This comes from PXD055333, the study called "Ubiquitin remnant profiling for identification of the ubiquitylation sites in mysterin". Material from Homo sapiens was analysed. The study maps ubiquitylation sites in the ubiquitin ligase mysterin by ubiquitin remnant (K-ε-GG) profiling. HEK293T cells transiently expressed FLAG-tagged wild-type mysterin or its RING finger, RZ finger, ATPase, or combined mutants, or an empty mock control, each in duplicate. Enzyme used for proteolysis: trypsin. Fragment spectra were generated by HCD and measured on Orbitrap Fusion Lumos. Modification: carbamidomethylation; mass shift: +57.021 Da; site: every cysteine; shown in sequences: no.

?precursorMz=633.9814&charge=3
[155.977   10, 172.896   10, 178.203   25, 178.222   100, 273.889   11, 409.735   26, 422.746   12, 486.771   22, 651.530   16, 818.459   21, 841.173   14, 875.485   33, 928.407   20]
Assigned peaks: 409.735 -> y8^2, 486.771 -> y10^2, 818.459 -> y8, 875.485 -> y9, 928.407 -> b7
Potential peptides:
#1 K(+114.04)PQEEDSPGPSTSSVLK | possible
Precursor neutral mass: 1898.922 Da